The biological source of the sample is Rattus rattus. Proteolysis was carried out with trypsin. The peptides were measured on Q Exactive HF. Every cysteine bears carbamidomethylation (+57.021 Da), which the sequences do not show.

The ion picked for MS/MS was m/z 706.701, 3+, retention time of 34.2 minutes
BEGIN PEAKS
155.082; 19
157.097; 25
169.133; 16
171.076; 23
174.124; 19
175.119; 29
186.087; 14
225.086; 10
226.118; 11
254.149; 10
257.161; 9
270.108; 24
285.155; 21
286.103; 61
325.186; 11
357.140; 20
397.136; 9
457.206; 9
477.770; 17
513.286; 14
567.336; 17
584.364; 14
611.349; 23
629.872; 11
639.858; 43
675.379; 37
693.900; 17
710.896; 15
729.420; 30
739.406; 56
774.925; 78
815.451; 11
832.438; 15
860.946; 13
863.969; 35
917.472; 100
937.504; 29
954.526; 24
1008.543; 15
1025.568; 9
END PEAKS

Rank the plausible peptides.
  VGQP[Oxidation]GDAGAAGPVAPLCPGRVR [strong, 90%]

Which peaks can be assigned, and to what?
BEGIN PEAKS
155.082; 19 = internal GP
157.097; 25 = b2
169.133; 16 = ?
171.076; 23 = internal P[Oxidation]G
174.124; 19 = ?
175.119; 29 = y1
186.087; 14 = internal GQ
225.086; 10 = ?
226.118; 11 = internal AGP
254.149; 10 = internal GPV
257.161; 9 = a3
270.108; 24 = ?
285.155; 21 = b3
286.103; 61 = internal P[Oxidation]GD
325.186; 11 = internal AGPV
357.140; 20 = internal P[Oxidation]GDA
397.136; 9 = ?
457.206; 9 = ?
477.770; 17 = y8^2+
513.286; 14 = y9^2+
567.336; 17 = y5-17
584.364; 14 = y5
611.349; 23 = y11^2+
629.872; 11 = ?
639.858; 43 = y12^2+
675.379; 37 = y13^2+
693.900; 17 = ?
710.896; 15 = y14^2+
729.420; 30 = ?
739.406; 56 = y15^2+
774.925; 78 = y16^2+
815.451; 11 = ?
832.438; 15 = y17^2+
860.946; 13 = y18^2+
863.969; 35 = ?
917.472; 100 = y19^2+
937.504; 29 = y8-17
954.526; 24 = y8
1008.543; 15 = y9-17
1025.568; 9 = y9
END PEAKS

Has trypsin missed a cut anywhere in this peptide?
1; cleavage was missed after R20.

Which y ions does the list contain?
y1, y5, y8, y9, y11, y12, y13, y14, y15, y16, y17, y18 and y19.

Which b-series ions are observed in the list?
b2 and b3.

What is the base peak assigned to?
The peak at m/z 917.472 is assigned to y19^2+, which represents the last 19 residues (PGDAGAAGPVAPLCPGRVR), charge 2+.